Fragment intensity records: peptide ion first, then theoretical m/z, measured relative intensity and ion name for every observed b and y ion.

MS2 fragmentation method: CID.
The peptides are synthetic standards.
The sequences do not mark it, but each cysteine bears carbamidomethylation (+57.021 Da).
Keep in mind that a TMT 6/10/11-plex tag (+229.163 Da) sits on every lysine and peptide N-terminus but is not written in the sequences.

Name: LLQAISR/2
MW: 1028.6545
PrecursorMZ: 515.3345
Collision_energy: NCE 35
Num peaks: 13
175.1190 28 y1
262.1510 9 y2
343.2543 56 b1
344.2110 8 y6^2
375.2350 7 y3
446.2722 16 y4
456.3383 38 b2
574.3307 32 y5
584.3969 45 b3
655.4340 100 b4
687.4148 91 y6
768.5181 99 b5
855.5501 62 b6

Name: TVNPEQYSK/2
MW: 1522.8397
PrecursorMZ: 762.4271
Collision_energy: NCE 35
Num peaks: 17
331.2179 20 b1
376.2757 10 y1
430.2863 23 b2
463.3078 19 y2
490.7661 2 y6^2
544.3292 59 b3
626.3711 23 y3
641.3820 3 b4
754.4297 14 y4
770.4246 14 b5
883.4723 7 y5
898.4832 17 b6
980.5250 100 y6
1061.5465 12 b7
1094.5680 45 y7
1148.5785 8 b8
1193.6364 23 y8

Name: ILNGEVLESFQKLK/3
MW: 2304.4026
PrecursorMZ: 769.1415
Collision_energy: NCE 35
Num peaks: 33
343.2543 25 b1
376.2757 30 y1
423.8125 7 y3^2
456.3383 17 b2
487.8418 11 y4^2
489.3598 25 y2
561.3760 14 y5^2
570.3813 15 b3
604.8920 71 y6^2
627.4027 6 b4
669.4133 19 y7^2
725.9553 25 y8^2
756.4453 30 b5
775.4895 9 y9^2
840.0108 6 y10^2
846.6177 21 y3
855.5137 36 b6
868.5215 31 y11^2
909.0323 50 b12^2
925.5430 47 y12^2
965.5743 46 b13^2
968.5978 16 b7
974.6763 29 y4
982.0851 100 y13^2
1097.6404 26 b8
1121.7446 10 y5
1184.6724 6 b9
1208.7767 15 y6
1331.7408 2 b10
1337.8193 9 y7
1450.9033 4 y8
1459.7994 4 b11
1549.9718 1 y9

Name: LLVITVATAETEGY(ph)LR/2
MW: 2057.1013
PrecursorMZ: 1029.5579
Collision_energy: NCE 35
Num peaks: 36
343.2543 40 b1
456.3383 90 b2
509.7157 5 y8^2
531.2327 3 y3
555.4067 100 b3
560.2396 16 y9^2
588.2542 50 y4
595.7581 3 y10^2
645.2923 4 y11^2
668.4908 80 b4
695.8162 3 y12^2
717.2968 9 y5
752.3582 17 y13^2
769.5385 54 b5
801.8924 8 y14^2
818.3444 47 y6
858.4344 72 y15^2
868.6069 45 b6
939.6440 79 b7
947.3870 20 y7
1018.4241 28 y8
1040.6917 22 b8
1111.7288 13 b9
1119.4718 67 y9
1190.5089 84 y10
1240.7714 30 b10
1289.5773 32 y11
1341.8191 10 b11
1390.6250 76 y12
1470.8617 13 b12
1503.7091 62 y13
1527.8832 5 b13
1602.7775 35 y14
1715.8616 29 y15
1770.9128 4 b14
1883.9968 15 b15

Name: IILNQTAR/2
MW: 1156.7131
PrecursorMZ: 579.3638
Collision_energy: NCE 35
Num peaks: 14
175.1190 10 y1
246.1561 3 y2
343.2543 52 b1
347.2037 3 y3
456.3383 54 b2
475.2623 6 y4
569.4224 35 b3
589.3052 14 y5
683.4653 23 b4
702.3893 40 y6
811.5239 25 b5
815.4734 100 y7
912.5716 21 b6
983.6087 22 b7

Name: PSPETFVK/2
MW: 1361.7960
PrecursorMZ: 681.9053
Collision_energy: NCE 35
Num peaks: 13
327.2230 2 b1
376.2757 50 y1
414.2550 52 b2
475.3441 27 y2
622.4125 20 y3
640.3503 43 b4
723.4603 46 y4
741.3980 12 b5
852.5028 5 y5
888.4664 30 b6
949.5556 100 y6
987.5349 35 b7
1036.5876 15 y7

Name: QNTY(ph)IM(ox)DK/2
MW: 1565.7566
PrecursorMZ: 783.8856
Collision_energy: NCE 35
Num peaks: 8
358.2288 2 b1
376.2757 12 y1
472.2717 2 b2
491.3027 2 y2
751.4221 100 y4
1095.4995 2 y6
1191.4955 8 b7
1209.5424 3 y7

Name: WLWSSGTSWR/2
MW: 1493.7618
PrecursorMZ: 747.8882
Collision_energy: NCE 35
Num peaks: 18
361.1983 5 y2
416.2495 82 b1
448.2303 9 y3
529.3336 75 b2
540.2671 2 y9^2
549.2780 5 y4
606.2994 15 y5
693.3315 25 y6
715.4129 53 b3
780.3635 49 y7
802.4449 25 b4
889.4769 10 b5
946.4984 12 b6
966.4428 91 y8
1047.5461 29 b7
1079.5269 100 y9
1134.5781 34 b8
1320.6575 16 b9

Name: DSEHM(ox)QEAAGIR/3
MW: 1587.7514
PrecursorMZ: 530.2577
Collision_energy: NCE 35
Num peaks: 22
175.1190 9 y1
345.1971 16 b1
349.6690 54 b4^2
372.7036 5 y7^2
416.2616 26 y4
423.1867 67 b5^2
432.2292 12 b2
446.2213 40 y8^2
487.2987 100 y5
514.7507 37 y9^2
551.7372 32 b7^2
561.2718 14 b3
579.2720 4 y10^2
587.2558 23 b8^2
616.3413 53 y6
622.7880 11 y11^2
651.2851 21 b10^2
698.3307 60 b4
707.8271 9 b11^2
744.3999 56 y7
845.3661 5 b5
891.4353 16 y8

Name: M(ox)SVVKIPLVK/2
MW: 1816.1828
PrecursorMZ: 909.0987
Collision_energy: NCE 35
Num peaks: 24
376.2757 29 y1
377.2056 5 b1
399.7862 2 y5^2
464.2376 3 b2
475.3441 8 y2
563.3060 8 b3
566.8619 4 b6^2
578.4151 4 y6^2
588.4282 2 y3
627.9493 5 y7^2
662.3745 11 b4
671.9302 8 b8^2
677.4835 4 y8^2
685.4810 100 y4
721.4645 29 b9^2
798.5651 34 y5
1019.6324 18 b5
1132.7164 50 b6
1155.8229 16 y6
1254.8914 21 y7
1342.8533 6 b8
1353.9597 3 y8
1440.9918 13 y9
1441.9216 21 b9

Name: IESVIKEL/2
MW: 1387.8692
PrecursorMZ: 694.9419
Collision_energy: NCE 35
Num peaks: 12
343.2543 23 b1
472.2969 38 b2
559.3289 18 b3
564.8733 65 b6^2
618.4024 32 y3
629.3946 100 b7^2
658.3973 25 b4
731.4865 33 y4
771.4814 25 b5
830.5549 15 y5
917.5869 56 y6
1046.6295 57 y7

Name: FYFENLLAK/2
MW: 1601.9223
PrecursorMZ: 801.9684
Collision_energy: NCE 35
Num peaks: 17
376.2757 95 y1
377.2386 73 b1
394.2656 2 y5^2
447.3128 84 y2
540.3019 71 b2
560.3969 75 y3
673.4810 39 y4
687.3704 60 b3
787.5239 81 y5
816.4130 57 b4
916.5665 55 y6
930.4559 68 b5
1043.5399 89 b6
1063.6349 85 y7
1156.6240 69 b7
1226.6982 88 y8
1227.6611 100 b8

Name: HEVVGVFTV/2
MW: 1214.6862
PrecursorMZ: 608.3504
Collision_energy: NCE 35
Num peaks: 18
219.1339 9 y2
347.7079 8 b4^2
366.2024 21 y3
367.2291 5 b1
376.2186 18 b5^2
425.7528 63 b6^2
496.2717 2 b2
499.2870 69 b7^2
522.2922 7 y5
549.8109 100 b8^2
595.3401 15 b3
621.3607 6 y6
694.4086 26 b4
720.4291 1 y7
751.4300 11 b5
849.4716 4 y8
850.4984 84 b6
997.5668 26 b7

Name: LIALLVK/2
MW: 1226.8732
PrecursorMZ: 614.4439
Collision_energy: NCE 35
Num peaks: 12
343.2543 66 b1
376.2757 65 y1
456.3383 69 b2
475.3441 73 y2
527.3754 70 b3
588.4282 62 y3
640.4595 61 b4
701.5123 41 y4
753.5436 54 b5
772.5494 100 y5
852.6120 39 b6
885.6335 83 y6